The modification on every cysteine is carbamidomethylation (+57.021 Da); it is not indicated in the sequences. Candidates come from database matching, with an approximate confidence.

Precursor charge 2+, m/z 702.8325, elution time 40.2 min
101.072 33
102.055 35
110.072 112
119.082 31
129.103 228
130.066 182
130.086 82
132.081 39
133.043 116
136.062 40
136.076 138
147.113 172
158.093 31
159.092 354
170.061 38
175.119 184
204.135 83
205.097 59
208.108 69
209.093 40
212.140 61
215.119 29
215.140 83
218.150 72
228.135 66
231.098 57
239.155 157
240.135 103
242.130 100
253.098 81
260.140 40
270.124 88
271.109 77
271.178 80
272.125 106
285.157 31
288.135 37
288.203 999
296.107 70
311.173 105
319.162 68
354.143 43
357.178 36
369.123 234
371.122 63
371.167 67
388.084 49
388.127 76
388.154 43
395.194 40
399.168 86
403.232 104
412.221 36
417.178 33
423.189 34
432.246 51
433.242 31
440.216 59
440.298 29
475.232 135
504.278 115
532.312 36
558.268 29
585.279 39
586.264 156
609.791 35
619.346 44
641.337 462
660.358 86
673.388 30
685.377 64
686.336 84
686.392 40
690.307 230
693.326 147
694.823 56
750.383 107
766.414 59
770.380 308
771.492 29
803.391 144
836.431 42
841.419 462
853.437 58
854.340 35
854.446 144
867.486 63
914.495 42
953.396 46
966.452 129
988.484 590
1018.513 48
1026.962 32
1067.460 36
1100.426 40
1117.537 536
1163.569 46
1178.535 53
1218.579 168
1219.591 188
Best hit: WTEFAEHTDLR [very strong]
Modified residues: none
Formula: C63H89N17O20
Intensity explained: 47%
From protein: Cytidylate kinase (rpsA, A0A0B7GP67)
Position in protein: 69-79
Observed mass: 1403.650 Da
Stretches of unproven order: none
Peak labels: 102.055 is immonium E, 110.072 is immonium H, 158.093 is y1-NH3, 159.092 is immonium W, 175.119 is y1, 231.098 is internal TE, 260.140 is a2, 270.124 is b2-H2O, 271.178 is y2-NH3, 288.135 is b2, 288.203 is y2, 354.143 is internal HTD, 399.168 is b3-H2O, 403.232 is y3, 417.178 is b3, 504.278 is y4, 609.791 is y10²⁺, 641.337 is y5, 770.380 is y6, 841.419 is y7, 988.484 is y8, 1117.537 is y9, 1218.579 is y10, 1219.591 is y10 M+1
Probably mixed in: QPCYSFSVNTAK (2+), giving 147.113 is y1, 218.150 is y2, 433.242 is y4, 532.312 is y5, 619.346 is y6, 766.414 is y7, 853.437 is y8

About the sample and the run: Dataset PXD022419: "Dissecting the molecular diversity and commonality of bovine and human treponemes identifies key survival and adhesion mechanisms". Sample details: organism: Treponema phagedenis; material: cell pellet. Digestion enzyme: trypsin. Instrument of acquisition: Q Exactive.